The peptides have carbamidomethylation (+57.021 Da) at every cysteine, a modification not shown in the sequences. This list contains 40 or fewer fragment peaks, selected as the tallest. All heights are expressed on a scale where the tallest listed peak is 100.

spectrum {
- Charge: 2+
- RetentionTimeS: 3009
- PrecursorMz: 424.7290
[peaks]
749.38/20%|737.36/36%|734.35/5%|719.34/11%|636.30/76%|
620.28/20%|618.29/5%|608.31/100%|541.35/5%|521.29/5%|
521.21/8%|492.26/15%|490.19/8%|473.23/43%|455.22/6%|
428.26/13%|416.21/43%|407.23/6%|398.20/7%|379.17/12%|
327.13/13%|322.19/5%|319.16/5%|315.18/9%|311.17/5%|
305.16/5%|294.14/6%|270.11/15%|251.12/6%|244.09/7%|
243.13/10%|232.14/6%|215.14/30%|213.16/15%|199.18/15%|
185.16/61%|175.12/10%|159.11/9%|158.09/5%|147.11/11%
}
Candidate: VLYGPGDK (99%)
Mods: none
Chemical formula: C39H61N9O12
Calculated monoisotopic mass: 847.4440 Da
Error: -0.6 ppm
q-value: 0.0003
Precursor neutral mass: 847.443 Da
Stretches of unproven order: G6-D7
Identified fragments: 147.11 is y1; 185.16 is a2; 213.16 is b2; 270.11 is PGD internal; 319.16 is y3; 327.13 is GPGD internal; 398.20 is y4-H2O; 416.21 is y4; 455.22 is y5-H2O; 473.23 is y5; 618.29 is y6-H2O; 636.30 is y6; 749.38 is y7

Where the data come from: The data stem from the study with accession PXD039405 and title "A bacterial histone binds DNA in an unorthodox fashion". Sample details: organism: Bdellovibrio bacteriovorus; material: cells; extract: whole cell extract; method: Q Exactive, HCD, 120 min gradient. The protease used was trypsin. Fragmentation used: HCD.